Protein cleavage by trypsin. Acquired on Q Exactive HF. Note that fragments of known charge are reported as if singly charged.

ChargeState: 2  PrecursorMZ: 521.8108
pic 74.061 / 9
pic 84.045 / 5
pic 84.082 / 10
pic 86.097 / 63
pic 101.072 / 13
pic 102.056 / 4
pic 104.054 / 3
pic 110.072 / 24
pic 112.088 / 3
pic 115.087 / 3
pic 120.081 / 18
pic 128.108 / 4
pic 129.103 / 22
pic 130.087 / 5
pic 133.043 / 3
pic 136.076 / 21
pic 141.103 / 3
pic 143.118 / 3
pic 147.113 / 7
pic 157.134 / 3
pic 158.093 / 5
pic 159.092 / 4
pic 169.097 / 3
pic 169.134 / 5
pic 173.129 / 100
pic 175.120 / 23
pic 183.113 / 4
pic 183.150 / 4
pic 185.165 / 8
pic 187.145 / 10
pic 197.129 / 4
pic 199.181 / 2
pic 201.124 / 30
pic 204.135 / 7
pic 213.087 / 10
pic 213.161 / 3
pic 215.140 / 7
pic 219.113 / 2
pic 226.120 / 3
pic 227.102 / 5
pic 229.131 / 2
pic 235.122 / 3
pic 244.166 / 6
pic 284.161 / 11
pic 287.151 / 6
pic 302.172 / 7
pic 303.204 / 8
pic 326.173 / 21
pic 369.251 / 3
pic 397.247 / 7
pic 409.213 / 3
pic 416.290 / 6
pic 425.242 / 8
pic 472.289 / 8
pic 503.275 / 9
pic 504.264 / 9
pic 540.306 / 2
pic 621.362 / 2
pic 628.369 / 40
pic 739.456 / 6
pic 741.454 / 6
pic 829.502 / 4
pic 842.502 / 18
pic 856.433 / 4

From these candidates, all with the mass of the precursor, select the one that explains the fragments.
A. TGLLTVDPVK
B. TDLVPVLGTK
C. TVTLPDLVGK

The answer is C.

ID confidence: 99%
Labelled peaks: 74.06 [a1+], 84.08 [immonium K-NH3], 86.10 [immonium L/I], 129.10 [y1-H2O+], 130.09 [y1-NH3+], 147.11 [y1+], 173.13 [a2+], 183.11 [b2-H2O+], 185.17 [internal LV-CO], 187.15 [internal TL-CO], 197.13 [internal TL-H2O], 201.12 [b2+], 204.14 [y2+], 213.09 [internal PD], 213.16 [internal LV], 215.14 [internal TL], 284.16 [b3-H2O+], 302.17 [b3+], 303.20 [y3+], 326.17 [internal LPD], 397.25 [b4-H2O+], 416.29 [y4+], 425.24 [internal PDLV], 628.37 [y6+], 741.45 [y7+], 842.50 [y8+]